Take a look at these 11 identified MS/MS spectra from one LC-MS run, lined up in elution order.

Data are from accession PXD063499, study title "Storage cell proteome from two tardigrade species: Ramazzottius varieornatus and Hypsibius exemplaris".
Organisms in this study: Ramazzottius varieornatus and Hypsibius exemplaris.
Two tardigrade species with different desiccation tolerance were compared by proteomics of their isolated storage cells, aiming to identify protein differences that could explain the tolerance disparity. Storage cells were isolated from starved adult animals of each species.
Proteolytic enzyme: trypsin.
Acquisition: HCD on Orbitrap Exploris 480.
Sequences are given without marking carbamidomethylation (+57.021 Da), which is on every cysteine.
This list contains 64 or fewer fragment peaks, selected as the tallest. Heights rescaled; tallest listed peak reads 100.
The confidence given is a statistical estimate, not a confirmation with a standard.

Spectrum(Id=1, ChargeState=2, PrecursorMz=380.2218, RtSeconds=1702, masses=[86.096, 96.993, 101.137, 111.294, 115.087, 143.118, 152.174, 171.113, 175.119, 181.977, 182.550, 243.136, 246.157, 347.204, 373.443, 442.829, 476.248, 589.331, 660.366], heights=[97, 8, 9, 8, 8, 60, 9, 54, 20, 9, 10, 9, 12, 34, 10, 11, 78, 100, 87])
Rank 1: VAIETAR, high, 99%
Precursor error: +0.5 ppm
Bonds covered: 6 of 6
Stretches of unproven order: none
Matched peaks: imm L/I at 86.096 | a2 at 143.118 | b2 at 171.113 | y1 at 175.119 | int(IE) at 243.136 | y2 at 246.157 | y3 at 347.204 | y4 at 476.248 | y5 at 589.331 | y6 at 660.366

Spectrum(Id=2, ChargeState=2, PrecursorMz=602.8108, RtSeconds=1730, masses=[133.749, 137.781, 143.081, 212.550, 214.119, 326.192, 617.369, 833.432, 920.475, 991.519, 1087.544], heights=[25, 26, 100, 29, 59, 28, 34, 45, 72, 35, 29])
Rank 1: AAAASDTAVVGSGK, fairly high, 90%
Precursor error: -2.1 ppm
Bonds covered: 5 of 13
Organism: Hypsibius exemplaris
Stretches of unproven order: D6-T7, A8-K14
Matched peaks: b2 at 143.081 | b3 at 214.119 | y7 at 617.369 | y9 at 833.432 | y10 at 920.475 | y11 at 991.519

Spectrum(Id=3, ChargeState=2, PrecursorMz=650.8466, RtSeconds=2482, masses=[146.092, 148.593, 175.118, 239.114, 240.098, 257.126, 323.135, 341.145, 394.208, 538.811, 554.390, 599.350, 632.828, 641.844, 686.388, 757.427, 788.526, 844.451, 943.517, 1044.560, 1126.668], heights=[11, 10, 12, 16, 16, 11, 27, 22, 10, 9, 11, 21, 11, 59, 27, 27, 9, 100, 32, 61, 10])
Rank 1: QQTVSASPEVVR, high, 99%
Precursor error: +0.3 ppm
Bonds covered: 7 of 11
Organism: Hypsibius exemplaris
Stretches of unproven order: P8-V11
Matched peaks: y1 at 175.118 | b2-H2O at 239.114 | b2-NH3 at 240.098 | b2 at 257.126 | b3-NH3 at 341.145 | y5 at 599.350 | p-H2O 2+ at 641.844 | y6 at 686.388 | y7 at 757.427 | y8 at 844.451 | y9 at 943.517 | y10 at 1044.560

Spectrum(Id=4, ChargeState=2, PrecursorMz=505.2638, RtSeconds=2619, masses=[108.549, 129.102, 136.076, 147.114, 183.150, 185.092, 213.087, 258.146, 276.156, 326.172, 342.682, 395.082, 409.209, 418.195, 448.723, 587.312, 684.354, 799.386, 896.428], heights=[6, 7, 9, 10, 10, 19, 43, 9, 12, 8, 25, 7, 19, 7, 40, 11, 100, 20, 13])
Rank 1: IPDPPVDEK, high, 99%
Precursor error: +0.3 ppm
Bonds covered: 6 of 8
Organism: Hypsibius exemplaris
Stretches of unproven order: P5-D7
Matched peaks: y1-H2O at 129.102 | y1 at 147.114 | a2 at 183.150 | int(PD-CO) at 185.092 | int(PD) at 213.087 | y2-H2O at 258.146 | y2 at 276.156 | b3 at 326.172 | y6 2+ at 342.682 | int(DPPV) at 409.209 | y8 2+ at 448.723 | y5 at 587.312 | y6 at 684.354 | y7 at 799.386

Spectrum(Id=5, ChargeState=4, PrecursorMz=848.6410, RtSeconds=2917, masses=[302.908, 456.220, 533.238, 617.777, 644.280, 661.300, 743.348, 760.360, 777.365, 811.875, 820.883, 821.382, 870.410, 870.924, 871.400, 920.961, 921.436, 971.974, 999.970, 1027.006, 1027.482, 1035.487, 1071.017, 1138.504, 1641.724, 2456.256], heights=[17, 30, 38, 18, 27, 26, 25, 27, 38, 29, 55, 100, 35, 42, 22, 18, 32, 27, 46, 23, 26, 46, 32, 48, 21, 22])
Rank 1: M[Oxidation]ATNVQVQM[Oxidation]DTAAGTTVSGGTTVSEHTEVHDGK, fairly high, 90%
Precursor error: +1.3 ppm
Bonds covered: 11 of 32
Organism: Hypsibius exemplaris
Stretches of unproven order: M1-V5, Q8-T11, G14-T16, G19-V23, S24-V29, H30-K33
Matched peaks: y4 at 456.220 | b5 at 533.238 | b6-NH3 at 644.280 | b6 at 661.300 | b7-NH3 at 743.348 | b7 at 760.360 | y15 2+ at 777.365 | y16-H2O 2+ at 811.875 | y16 2+ at 820.883 | y16 2+ 13C at 821.382 | y17 2+ at 870.410 | b8-NH3 at 871.400 | y20 2+ at 999.970 | y21 2+ at 1035.487 | y22 2+ at 1071.017 | y10 at 1138.504

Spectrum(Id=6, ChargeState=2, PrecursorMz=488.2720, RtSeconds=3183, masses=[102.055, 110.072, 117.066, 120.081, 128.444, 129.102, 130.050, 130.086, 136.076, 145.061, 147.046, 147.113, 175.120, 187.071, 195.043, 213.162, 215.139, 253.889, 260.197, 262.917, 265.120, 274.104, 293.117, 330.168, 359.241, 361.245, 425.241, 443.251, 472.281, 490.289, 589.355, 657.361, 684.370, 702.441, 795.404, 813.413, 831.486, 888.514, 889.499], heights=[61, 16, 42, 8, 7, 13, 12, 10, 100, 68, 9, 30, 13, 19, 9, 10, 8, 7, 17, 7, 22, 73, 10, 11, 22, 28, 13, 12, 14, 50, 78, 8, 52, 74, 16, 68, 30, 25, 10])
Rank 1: SGELVETLK, high, 99%
Precursor error: +1.0 ppm
Bonds covered: 8 of 8
Organism: Hypsibius exemplaris
Stretches of unproven order: none
Matched peaks: imm E at 102.055 | a2 at 117.066 | y1-H2O at 129.102 | y1-NH3 at 130.086 | b2 at 145.061 | y1 at 147.113 | int(GE) at 187.071 | int(LV) at 213.162 | int(TL) at 215.139 | y2 at 260.197 | b3 at 274.104 | int(VET) at 330.168 | y3 at 361.245 | int(LVET) at 443.251 | y4-H2O at 472.281 | y4 at 490.289 | y5 at 589.355 | y6 at 702.441 | y7 at 831.486 | y8 at 888.514

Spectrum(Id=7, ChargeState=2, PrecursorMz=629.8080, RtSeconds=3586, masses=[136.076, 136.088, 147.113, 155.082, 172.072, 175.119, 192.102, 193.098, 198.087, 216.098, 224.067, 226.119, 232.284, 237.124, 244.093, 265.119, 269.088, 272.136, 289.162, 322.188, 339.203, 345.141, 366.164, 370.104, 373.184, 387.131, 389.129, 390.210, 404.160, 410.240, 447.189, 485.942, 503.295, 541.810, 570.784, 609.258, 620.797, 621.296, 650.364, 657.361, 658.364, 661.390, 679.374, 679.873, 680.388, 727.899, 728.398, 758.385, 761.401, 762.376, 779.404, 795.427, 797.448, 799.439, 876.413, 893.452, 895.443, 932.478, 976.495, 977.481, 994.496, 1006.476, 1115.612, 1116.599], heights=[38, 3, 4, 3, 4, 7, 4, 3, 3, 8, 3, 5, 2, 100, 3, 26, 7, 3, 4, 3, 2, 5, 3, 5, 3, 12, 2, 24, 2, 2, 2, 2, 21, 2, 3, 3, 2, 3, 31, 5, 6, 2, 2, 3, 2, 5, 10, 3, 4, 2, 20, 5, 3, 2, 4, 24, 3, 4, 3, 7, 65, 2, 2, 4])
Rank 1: TYTNEFITNR, high, 99%
Precursor error: +2.0 ppm
Bonds covered: 8 of 9
Organism: Hypsibius exemplaris
Stretches of unproven order: T1-Y2
Matched peaks: imm Y at 136.076 | y1 at 175.119 | int(TN-H2O) at 198.087 | int(TN) at 216.098 | a2 at 237.124 | int(NE) at 244.093 | b2 at 265.119 | y2-NH3 at 272.136 | y2 at 289.162 | int(TNE) at 345.141 | b3 at 366.164 | y3-NH3 at 373.184 | y3 at 390.210 | y4 at 503.295 | b5 at 609.258 | p-H2O 2+ at 620.797 | p-NH3 2+ at 621.296 | y5 at 650.364 | y6-H2O at 761.401 | y6-NH3 at 762.376 | y6 at 779.404 | y7-NH3 at 876.413 | y7 at 893.452 | y8-H2O at 976.495 | y8-NH3 at 977.481 | y8 at 994.496

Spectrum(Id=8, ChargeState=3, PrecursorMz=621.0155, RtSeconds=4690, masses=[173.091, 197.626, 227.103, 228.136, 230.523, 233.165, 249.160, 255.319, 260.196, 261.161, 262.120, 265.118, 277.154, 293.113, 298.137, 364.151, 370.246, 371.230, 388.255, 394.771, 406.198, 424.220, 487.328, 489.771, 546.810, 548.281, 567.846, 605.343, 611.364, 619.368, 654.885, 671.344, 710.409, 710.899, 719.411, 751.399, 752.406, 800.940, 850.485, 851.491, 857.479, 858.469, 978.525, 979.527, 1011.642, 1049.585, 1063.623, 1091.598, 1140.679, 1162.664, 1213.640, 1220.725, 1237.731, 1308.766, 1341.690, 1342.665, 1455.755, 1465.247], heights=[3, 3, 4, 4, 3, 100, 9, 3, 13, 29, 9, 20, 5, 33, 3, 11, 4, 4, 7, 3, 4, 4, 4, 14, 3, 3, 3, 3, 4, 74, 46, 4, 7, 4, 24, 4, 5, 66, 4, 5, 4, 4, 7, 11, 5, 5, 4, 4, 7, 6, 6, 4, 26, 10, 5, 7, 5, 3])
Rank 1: FLYEAPEASRPIVQLK, high, 99%
Precursor error: +5.4 ppm
Bonds covered: 10 of 15
Organism: Hypsibius exemplaris
Stretches of unproven order: A8-I12, L15-K16
Matched peaks: int(PE) at 227.103 | int(VQ) at 228.136 | a2 at 233.165 | int(LY-CO) at 249.160 | y2 at 260.196 | b2 at 261.161 | int(YE-CO) at 265.118 | int(LY) at 277.154 | int(YE) at 293.113 | int(YEA) at 364.151 | y3-H2O at 370.246 | y3-NH3 at 371.230 | y3 at 388.255 | int(LYE) at 406.198 | b3 at 424.220 | y4 at 487.328 | y11 2+ at 619.368 | y12 2+ at 654.885 | y13-H2O 2+ at 710.409 | y13-NH3 2+ at 710.899 | y13 2+ at 719.411 | y14 2+ at 800.940 | y15 2+ at 857.479 | y9 at 1011.642 | y10 at 1140.679 | y11 at 1237.731 | y12 at 1308.766 | b13-H2O at 1455.755

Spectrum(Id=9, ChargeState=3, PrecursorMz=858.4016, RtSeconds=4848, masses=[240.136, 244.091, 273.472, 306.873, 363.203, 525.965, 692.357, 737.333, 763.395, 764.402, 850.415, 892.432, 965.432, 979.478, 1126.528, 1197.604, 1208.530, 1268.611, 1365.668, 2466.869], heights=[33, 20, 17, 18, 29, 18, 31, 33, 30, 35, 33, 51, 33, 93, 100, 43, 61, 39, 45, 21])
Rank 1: NHNSLGNIDQDPAAFSEATIDSTR, fairly high, 90%
Precursor error: +1.5 ppm
Bonds covered: 11 of 23
Organism: Hypsibius exemplaris
Stretches of unproven order: N1-N7, Q10-D11, T19-D21, S22-R24
Matched peaks: int(PAA) at 240.136 | int(DQ) at 244.091 | y3 at 363.203 | y6 at 692.357 | b7 at 737.333 | y7 at 763.395 | b8 at 850.415 | y8 at 892.432 | b9 at 965.432 | y9 at 979.478 | y10 at 1126.528 | b11 at 1208.530 | y12 at 1268.611 | y13 at 1365.668

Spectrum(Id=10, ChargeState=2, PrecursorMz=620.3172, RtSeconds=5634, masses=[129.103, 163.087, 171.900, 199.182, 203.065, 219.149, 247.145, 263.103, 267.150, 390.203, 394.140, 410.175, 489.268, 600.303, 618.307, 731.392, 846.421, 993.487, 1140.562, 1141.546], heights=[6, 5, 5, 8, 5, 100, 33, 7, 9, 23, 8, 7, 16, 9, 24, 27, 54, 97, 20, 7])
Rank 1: VFFDIEVGGEK, high, 99%
Precursor error: +1.2 ppm
Bonds covered: 7 of 10
Organism: Hypsibius exemplaris
Stretches of unproven order: G8-K11
Matched peaks: y1-H2O at 129.103 | a2 at 219.149 | b2 at 247.145 | int(FD) at 263.103 | y4 at 390.203 | y5 at 489.268 | y6-H2O at 600.303 | y6 at 618.307 | y7 at 731.392 | y8 at 846.421 | y9 at 993.487 | y10 at 1140.562

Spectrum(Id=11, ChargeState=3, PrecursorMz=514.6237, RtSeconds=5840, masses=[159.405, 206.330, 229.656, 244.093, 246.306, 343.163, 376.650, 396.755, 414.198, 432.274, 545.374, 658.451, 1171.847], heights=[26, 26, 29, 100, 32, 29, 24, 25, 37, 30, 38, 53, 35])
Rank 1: DQVAVDQQLLTAIK, fairly high, 90%
Precursor error: +2.1 ppm
Bonds covered: 6 of 13
Organism: Hypsibius exemplaris
Stretches of unproven order: D1-Q2, V5-Q8, T11-K14
Matched peaks: b2 at 244.093 | b3 at 343.163 | b4 at 414.198 | y4 at 432.274 | y5 at 545.374 | y6 at 658.451